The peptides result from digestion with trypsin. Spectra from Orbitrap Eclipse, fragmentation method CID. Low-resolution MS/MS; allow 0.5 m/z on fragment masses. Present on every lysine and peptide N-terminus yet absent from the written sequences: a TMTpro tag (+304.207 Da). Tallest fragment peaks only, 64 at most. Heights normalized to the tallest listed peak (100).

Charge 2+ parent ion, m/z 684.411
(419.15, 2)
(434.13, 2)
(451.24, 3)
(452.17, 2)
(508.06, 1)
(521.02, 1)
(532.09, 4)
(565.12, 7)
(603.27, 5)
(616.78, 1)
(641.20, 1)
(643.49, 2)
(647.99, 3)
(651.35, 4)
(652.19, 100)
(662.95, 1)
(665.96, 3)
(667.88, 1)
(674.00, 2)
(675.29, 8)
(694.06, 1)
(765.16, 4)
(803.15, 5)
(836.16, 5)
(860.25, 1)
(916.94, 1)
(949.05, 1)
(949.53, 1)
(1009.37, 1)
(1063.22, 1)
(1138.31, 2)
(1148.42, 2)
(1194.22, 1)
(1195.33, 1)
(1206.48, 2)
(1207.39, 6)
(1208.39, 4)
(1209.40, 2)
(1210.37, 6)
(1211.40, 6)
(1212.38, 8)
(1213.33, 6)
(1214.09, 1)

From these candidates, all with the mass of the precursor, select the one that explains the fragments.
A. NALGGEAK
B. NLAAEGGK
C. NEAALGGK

Final answer: B, NLAAEGGK.

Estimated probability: 99%
Explained peaks:
| m/z | ion |
|---|---|
| 675.29 | p-H2O²⁺ |
| 565.12 | y3 |
| 603.27 | b3 |
| 803.15 | b5 |
| 836.16 | y6 |
| 765.16 | y5 |
| 532.09 | b2 |
| 451.24 | y1 |
| 419.15 | b1 |